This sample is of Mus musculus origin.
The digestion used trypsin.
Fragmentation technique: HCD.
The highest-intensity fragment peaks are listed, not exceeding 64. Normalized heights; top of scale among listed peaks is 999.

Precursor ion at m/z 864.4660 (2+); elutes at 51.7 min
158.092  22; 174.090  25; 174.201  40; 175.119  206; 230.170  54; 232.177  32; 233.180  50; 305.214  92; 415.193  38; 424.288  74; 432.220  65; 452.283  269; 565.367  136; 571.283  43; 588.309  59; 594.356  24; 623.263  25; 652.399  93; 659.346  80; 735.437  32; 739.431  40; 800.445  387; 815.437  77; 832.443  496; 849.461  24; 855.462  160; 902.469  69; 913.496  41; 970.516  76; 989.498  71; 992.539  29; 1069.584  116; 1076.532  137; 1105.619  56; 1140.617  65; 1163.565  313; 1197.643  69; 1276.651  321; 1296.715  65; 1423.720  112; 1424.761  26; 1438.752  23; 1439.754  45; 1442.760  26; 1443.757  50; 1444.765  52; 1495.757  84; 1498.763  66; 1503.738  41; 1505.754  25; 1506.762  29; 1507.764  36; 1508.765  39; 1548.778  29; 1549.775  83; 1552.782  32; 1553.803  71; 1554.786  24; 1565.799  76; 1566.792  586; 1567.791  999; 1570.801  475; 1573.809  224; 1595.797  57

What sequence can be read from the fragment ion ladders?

The 2+ precursor at m/z 864.4660 corresponds to a neutral mass of 1726.917 Da.

The y ladder begins at 19.018 (water plus a proton) and is read from the C-terminus:
y1 175.119: +156.101 = R
y ion 432.220: +257.101 = a gap that may be A + W, or C(+57.02) + P, or E + Q (this step gives no order)
y ion 588.309: +156.089 = a gap that may be R, or G + V (this step gives no order)
y ion 659.346: +71.037 = A
y ion 815.437: +156.091 = a gap that may be R, or G + V (this step gives no order)
y ion 902.469: +87.032 = S
y ion 989.498: +87.029 = S
y ion 1076.532: +87.034 = S
y ion 1163.565: +87.033 = S
y ion 1276.651: +113.086 = L/I
How far from the last y ion to MH+? 451.27 = F with the terminal +304.21

Take a proton (1.007) as the start and read the b series from the N-terminus:
b1 452.283: +451.276 = F with the terminal +304.21
b2 565.367: +113.084 = L/I
b3 652.399: +87.032 = S
b4 739.431: +87.032 = S
b6 913.496: +174.065 = tentatively S + S
b7 970.516: +57.020 = G
b8 1069.584: +99.068 = V
b9 1140.617: +71.033 = A
b10 1197.643: +57.026 = G
b11 1296.715: +99.072 = V
b ion 1424.761: +128.046 = a gap that may be Q, or A + G (this step gives no order)
b ion 1553.803: +129.042 = E
End of the b ladder to MH+ - H2O: 156.11 = R

From these steps alone: (tmtpro)-FLSSSSGVAGV[128.046 Da]ER. Read L as L or I.

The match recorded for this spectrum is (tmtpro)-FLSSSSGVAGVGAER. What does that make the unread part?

GA weighs 128.059, for the gap of 128.046.
Its calculated mass is 1726.917 Da, and the precursor gives 1726.917.

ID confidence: secure
Matched peaks: 158.09 is y1-NH3, 175.12 is y1, 305.21 is cleaved tag, 415.19 is y4-NH3, 424.29 is a1, 432.22 is y4, 452.28 is b1, 565.37 is b2, 571.28 is y6-NH3, 588.31 is y6, 652.40 is b3, 659.35 is y7, 739.43 is b4, 815.44 is y9, 855.46 is precursor-H2O++, 902.47 is y10, 913.50 is b6, 970.52 is b7, 989.50 is y11, 1069.58 is b8, 1076.53 is y12, 1140.62 is b9, 1163.57 is y13, 1197.64 is b10, 1276.65 is y14, 1296.72 is b11, 1424.76 is b13, 1553.80 is b14